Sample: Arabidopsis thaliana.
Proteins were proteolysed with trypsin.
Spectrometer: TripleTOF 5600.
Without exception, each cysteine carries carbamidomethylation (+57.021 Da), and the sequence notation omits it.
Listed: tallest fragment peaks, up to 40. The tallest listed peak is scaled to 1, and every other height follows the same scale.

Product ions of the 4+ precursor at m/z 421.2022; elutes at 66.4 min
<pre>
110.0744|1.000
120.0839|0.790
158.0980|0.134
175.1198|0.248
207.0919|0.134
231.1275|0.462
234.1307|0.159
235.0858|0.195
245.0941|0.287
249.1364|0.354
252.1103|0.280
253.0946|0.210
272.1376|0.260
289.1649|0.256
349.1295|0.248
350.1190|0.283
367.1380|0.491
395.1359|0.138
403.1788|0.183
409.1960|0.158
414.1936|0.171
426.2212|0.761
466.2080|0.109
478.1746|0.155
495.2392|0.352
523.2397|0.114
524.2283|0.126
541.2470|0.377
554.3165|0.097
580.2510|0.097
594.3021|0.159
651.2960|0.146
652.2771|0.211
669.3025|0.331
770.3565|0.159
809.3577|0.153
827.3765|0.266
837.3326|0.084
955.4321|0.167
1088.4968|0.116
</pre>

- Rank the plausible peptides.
  * KHNDVNFGTQDHNR [99%]

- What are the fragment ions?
  175.1198 [y(1)+ +R]; 289.1649 [y(2)+ +N]; 426.2212 [y(3)+ +H]; 541.2470 [y(4)+ +D]; 669.3025 [y(5)+ +Q]; 770.3565 [y(6)+ +T]; 827.3765 [y(7)+ +G]; 414.1936 [y(7)++]; 1088.4968 [y(9)+ +NF]; 495.2392 [b(4)+]; 594.3021 [b(5)+ +V]; 272.1376 [y(2)-NH3+]; 409.1960 [y(3)-NH3+]; 523.2397 [y(4)-H2O+]; 524.2283 [y(4)-NH3+]; 651.2960 [y(5)-H2O+]; 652.2771 [y(5)-NH3+]; 809.3577 [y(7)-H2O+]; 249.1364 [b(2)-NH3+]; 252.1103 [internal HN]; 253.0946 [internal DH]; 367.1380 [internal HND]; 466.2080 [internal HNDV]

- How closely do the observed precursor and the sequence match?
  With a calculated m/z of 421.2002, the error comes to +4.8 ppm.

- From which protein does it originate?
  Beta-D-glucopyranosyl abscisate beta-glucosidase (BGLU18, Q9SE50), residues 432 to 445 (not unique: other genes encoding it, 2).

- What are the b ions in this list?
  b4 and b5.

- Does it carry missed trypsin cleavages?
  Yes: after K1 (1 in all).